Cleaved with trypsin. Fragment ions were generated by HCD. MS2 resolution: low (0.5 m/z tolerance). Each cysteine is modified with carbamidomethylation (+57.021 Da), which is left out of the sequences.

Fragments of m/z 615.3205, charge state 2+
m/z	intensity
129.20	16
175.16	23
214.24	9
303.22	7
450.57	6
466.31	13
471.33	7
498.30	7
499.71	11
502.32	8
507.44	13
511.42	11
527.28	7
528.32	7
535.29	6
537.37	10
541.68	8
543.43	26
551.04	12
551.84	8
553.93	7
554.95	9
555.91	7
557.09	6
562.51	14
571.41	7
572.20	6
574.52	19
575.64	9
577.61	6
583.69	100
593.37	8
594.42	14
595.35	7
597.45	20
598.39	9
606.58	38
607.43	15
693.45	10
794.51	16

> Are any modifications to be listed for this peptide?
Yes, this peptide has oxidation on M5.

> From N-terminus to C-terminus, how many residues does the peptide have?
It contains 11 residues.

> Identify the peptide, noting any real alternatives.
GSSGM(ox)TVKYKR
How sure: 99%

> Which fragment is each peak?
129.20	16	?
175.16	23	y1
214.24	9	b3-H2O
303.22	7	y2
450.57	6	?
466.31	13	y3
471.33	7	y7^2
498.30	7	?
499.71	11	?
502.32	8	?
507.44	13	?
511.42	11	?
527.28	7	?
528.32	7	?
535.29	6	?
537.37	10	b6
541.68	8	?
543.43	26	y9^2
551.04	12	?
551.84	8	?
553.93	7	?
554.95	9	?
555.91	7	?
557.09	6	?
562.51	14	?
571.41	7	?
572.20	6	?
574.52	19	?
575.64	9	?
577.61	6	?
583.69	100	?
593.37	8	?
594.42	14	y4
595.35	7	y4 13C
597.45	20	?
598.39	9	?
606.58	38	precursor-H2O^2
607.43	15	?
693.45	10	y5
794.51	16	y6

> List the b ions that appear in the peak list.
b6.

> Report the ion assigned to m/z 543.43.
Assignment for m/z 543.43: y9^2, i.e. the last 9 residues (SGMTVKYKR), charge 2+.

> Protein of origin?
Major seminal plasma glycoprotein PSP-I (P35495), residues 104 to 114 (other genes whose proteins hold it: 3).